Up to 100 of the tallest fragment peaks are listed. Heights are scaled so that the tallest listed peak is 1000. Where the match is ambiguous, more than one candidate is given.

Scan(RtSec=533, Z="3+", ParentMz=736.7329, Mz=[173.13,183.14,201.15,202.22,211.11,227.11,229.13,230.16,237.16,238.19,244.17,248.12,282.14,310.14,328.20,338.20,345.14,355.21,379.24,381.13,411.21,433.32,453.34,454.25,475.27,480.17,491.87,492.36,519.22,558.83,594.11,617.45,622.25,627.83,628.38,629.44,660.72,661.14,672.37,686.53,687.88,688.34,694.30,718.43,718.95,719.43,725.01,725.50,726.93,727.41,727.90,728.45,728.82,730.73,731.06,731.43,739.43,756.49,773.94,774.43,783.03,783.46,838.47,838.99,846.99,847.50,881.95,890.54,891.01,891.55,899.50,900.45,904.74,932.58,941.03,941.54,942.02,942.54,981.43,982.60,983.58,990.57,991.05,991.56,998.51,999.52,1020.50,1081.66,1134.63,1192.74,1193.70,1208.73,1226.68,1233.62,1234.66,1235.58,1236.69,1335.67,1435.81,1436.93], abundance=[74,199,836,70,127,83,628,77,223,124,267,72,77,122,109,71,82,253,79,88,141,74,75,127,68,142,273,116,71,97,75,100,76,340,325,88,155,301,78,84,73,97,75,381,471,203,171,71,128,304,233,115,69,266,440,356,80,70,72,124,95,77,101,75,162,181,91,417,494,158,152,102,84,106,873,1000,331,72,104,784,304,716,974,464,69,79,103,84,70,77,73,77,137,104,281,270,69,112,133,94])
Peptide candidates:
1) EVVTSQEPEKVPEKPVSTPK | very high
Modifications: none
Molecular formula: C97H162N24O34
Theoretical neutral mass: 2207.1685 Da
Bond coverage: 13 of 19
From protein: HTH marR-type domain-containing protein (Nmar_1797, A9A3Z3)
Protein positions: 99-118
Species: Nitrosopumilus maritimus
Measured neutral mass: 2207.177 Da
Order not shown by the fragments: E1-V2, P8-E9, P12-E13, P15-S17, P19-K20
Ion assignments:
173.13  y3^2
201.15  a2
211.11  b2-18
227.11  y2-17
229.13  b2
244.17  y2
310.14  b3-18
328.20  b3
345.14  y3
411.21  b4-18
491.87  y9^2
594.11  y16^3
627.83  y17^3
628.38  y6
629.44  y6+i
661.14  y18^3 or y12-18^2
718.43  y13^2
726.93  b13^2
731.06  precursor-18^3
739.43  y7-17
756.49  y7
773.94  y14-18^2
783.03  y14^2
846.99  y15^2
890.54  y16^2
941.03  y17^2
982.60  y9
983.58  y9+i
990.57  y18^2
999.52  b9
1081.66  y10
1192.74  y11-17
1208.73  b11-18
1226.68  b11
1435.81  y13
1436.93  y13+i

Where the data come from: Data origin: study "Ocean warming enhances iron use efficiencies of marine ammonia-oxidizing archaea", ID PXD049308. The analysed material came from Nitrosopumilus maritimus SCM1. Mid-exponential cells; proteins extracted by modified bead-beating method, trypsin digested; LC-MS/MS on Dionex nanoLC coupled to Thermo Orbitrap Fusion. For digestion, trypsin was used. Mass spectrometer used: Orbitrap Fusion. Low-resolution MS/MS; allow 0.5 m/z on fragment masses.